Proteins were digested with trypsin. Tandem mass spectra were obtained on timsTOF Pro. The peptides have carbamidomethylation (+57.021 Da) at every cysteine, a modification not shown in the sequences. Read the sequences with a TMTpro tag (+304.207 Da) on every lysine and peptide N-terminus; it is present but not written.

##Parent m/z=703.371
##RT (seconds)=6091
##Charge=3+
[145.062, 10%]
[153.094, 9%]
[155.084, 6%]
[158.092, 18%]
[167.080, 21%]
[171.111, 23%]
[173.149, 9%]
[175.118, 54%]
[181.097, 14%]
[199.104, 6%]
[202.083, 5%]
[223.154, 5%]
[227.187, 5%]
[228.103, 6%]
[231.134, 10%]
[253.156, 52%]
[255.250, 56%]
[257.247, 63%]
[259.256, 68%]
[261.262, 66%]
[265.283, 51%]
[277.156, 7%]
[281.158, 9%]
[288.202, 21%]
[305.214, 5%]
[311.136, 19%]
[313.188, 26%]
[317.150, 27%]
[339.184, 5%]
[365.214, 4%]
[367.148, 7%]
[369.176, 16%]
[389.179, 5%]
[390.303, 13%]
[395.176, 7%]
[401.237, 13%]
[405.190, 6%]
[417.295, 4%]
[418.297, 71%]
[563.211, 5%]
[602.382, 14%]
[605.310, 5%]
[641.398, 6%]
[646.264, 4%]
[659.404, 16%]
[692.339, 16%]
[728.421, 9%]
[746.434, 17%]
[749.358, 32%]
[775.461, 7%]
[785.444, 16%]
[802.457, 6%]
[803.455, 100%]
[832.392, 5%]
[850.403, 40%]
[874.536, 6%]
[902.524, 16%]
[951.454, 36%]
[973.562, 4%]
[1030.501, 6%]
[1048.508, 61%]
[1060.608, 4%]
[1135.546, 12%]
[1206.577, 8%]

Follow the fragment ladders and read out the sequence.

A neutral mass of 2107.091 Da follows from the precursor at m/z 703.371 with charge 3+.

Series: y; read from: C-terminus; start: water plus a proton (19.018):
y1 175.118: +156.100 = R
y2 288.202: +113.084 = L/I
y(n) 605.310: +317.108 = possibly M + W
y(n) 692.339: +87.029 = S
y(n) 749.358: +57.019 = G
y(n) 850.403: +101.045 = T
y(n) 951.454: +101.051 = T
y(n) 1048.508: +97.054 = P
y(n) 1135.546: +87.038 = S
y(n) 1206.577: +71.031 = A
MH+ minus the last y ion: 901.52 = a gap of unknown composition

For the b series, read from the N-terminus and start from a proton (1.007):
b1 418.297: +417.290 = L/I with the terminal +304.21
b3 602.382: +184.085 = possibly P + S
b4 659.404: +57.022 = G
b5 746.434: +87.030 = S
b6 803.455: +57.021 = G
b7 902.524: +99.069 = V
b8 973.562: +71.038 = A

That gives L<184.085>GSGVASPTTGS<317.108>LR; these steps do not settle the rest. Read L as L or I.

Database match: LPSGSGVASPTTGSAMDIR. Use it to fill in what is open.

184.085 Da is PS, whose residues add up to 184.085.
317.108 Da is AMD, whose residues add up to 317.105.
Calculated mass 2107.090 Da; observed 2107.091 Da.

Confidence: 99%
Interpreted peaks: 145.062 (SG internal) | 158.092 (y1-NH3) | 171.111 (VA internal) | 175.118 (y1) | 202.083 (GSG internal) | 288.202 (y2) | 305.214 (whole tag) | 390.303 (a1) | 418.297 (b1) | 602.382 (b3) | 605.310 (y5) | 641.398 (b4-H2O) | 659.404 (b4) | 692.339 (y6) | 728.421 (b5-H2O) | 746.434 (b5) | 749.358 (y7) | 775.461 (a6) | 785.444 (b6-H2O) | 803.455 (b6) | 832.392 (y8-H2O) | 850.403 (y8) | 902.524 (b7) | 951.454 (y9) | 973.562 (b8) | 1030.501 (y10-H2O) | 1048.508 (y10) | 1135.546 (y11) | 1206.577 (y12)